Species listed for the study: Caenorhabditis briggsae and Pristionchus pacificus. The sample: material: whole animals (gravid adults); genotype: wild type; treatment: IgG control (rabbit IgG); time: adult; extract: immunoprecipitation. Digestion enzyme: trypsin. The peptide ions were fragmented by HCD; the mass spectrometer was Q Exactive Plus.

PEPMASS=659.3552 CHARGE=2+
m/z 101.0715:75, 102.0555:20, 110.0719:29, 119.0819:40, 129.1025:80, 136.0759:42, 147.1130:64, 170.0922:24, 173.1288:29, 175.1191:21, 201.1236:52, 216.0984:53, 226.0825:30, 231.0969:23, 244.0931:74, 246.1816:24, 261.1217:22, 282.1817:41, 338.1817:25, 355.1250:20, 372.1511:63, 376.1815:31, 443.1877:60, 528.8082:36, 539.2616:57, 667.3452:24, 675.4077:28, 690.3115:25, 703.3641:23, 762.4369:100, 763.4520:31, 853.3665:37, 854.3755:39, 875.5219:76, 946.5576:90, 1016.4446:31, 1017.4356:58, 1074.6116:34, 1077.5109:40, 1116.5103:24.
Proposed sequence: NEQALSSTQLVK
Assignment confidence: very high
Formula: C55H96N16O21 | Precursor error: +1.7 ppm | Bonds covered: 7 of 11 | From protein: Iron-sulfur clusters transporter ABCB7, mitochondrial (WBGene00278051, A0A8R1YXL0) | Location: 59-70 | Species: Pristionchus pacificus
Identified fragments: y7 762.4369 | y9 946.5576 | y1-18 129.1025 | y8 875.5219 | immonium Q 101.0715 | b2 244.0931 | y1 147.1130 | b3 372.1511 | b4 443.1877 | a2 216.0984 | int LS 201.1236 | y10-18^2+ 528.8082 | y10 1074.6116 | b2-18 226.0825 | int LS-28 173.1288 | y6 675.4077 | y2 246.1816 | immonium E 102.0555 | b3-17 355.1250